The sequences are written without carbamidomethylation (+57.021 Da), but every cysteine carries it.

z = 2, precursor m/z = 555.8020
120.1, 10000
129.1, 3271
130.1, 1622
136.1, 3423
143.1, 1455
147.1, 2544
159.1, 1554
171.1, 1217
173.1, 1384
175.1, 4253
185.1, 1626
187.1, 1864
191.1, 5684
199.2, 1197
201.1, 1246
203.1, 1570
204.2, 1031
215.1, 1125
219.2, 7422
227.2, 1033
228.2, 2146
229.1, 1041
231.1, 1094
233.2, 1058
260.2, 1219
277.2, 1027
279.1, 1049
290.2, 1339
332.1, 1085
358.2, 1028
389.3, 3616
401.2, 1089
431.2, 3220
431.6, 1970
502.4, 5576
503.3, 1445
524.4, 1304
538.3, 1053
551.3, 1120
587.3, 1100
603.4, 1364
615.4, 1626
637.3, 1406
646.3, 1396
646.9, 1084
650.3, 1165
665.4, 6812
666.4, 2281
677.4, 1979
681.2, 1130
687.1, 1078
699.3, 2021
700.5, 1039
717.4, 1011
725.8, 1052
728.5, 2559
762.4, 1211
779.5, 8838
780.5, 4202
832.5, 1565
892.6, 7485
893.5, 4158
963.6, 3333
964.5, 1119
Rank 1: FALNYLVDR
P(correct): 0.99
Modifications: none
Chemical formula: C52H79N13O14
Theoretical neutral mass: 1109.5869 Da
Mass error: +2.3 ppm
Intensity explained: 49%
Bonds covered: 8 of 8
Residues the ladder does not order: none
Peak annotations:
120.1, 10000 [?]
129.1, 3271 [?]
130.1, 1622 [?]
136.1, 3423 [imm Y]
143.1, 1455 [?]
147.1, 2544 [?]
159.1, 1554 [?]
171.1, 1217 [?]
173.1, 1384 [?]
175.1, 4253 [y1]
185.1, 1626 [?]
187.1, 1864 [?]
191.1, 5684 [a2]
199.2, 1197 [?]
201.1, 1246 [b2-18]
203.1, 1570 [?]
204.2, 1031 [?]
215.1, 1125 [?]
219.2, 7422 [b2]
227.2, 1033 [?]
228.2, 2146 [?]
229.1, 1041 [?]
231.1, 1094 [?]
233.2, 1058 [?]
260.2, 1219 [?]
277.2, 1027 [?]
279.1, 1049 [?]
290.2, 1339 [y2]
332.1, 1085 [b3]
358.2, 1028 [?]
389.3, 3616 [y3]
401.2, 1089 [?]
431.2, 3220 [?]
431.6, 1970 [?]
502.4, 5576 [y4]
503.3, 1445 [y4 isotope]
524.4, 1304 [?]
538.3, 1053 [?]
551.3, 1120 [?]
587.3, 1100 [?]
603.4, 1364 [?]
615.4, 1626 [?]
637.3, 1406 [?]
646.3, 1396 [?]
646.9, 1084 [?]
650.3, 1165 [?]
665.4, 6812 [y5]
666.4, 2281 [y5 isotope]
677.4, 1979 [?]
681.2, 1130 [?]
687.1, 1078 [?]
699.3, 2021 [?]
700.5, 1039 [?]
717.4, 1011 [?]
725.8, 1052 [?]
728.5, 2559 [?]
762.4, 1211 [?]
779.5, 8838 [y6]
780.5, 4202 [y6 isotope]
832.5, 1565 [?]
892.6, 7485 [y7]
893.5, 4158 [y7 isotope]
963.6, 3333 [y8]
964.5, 1119 [y8 isotope]

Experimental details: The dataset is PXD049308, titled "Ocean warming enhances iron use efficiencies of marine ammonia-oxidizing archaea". Organism: Nitrosopumilus maritimus SCM1. Enzymatic digestion was performed using trypsin. Which instrument? Orbitrap Fusion. Fragments were measured at unit resolution, so match them within 0.5 m/z.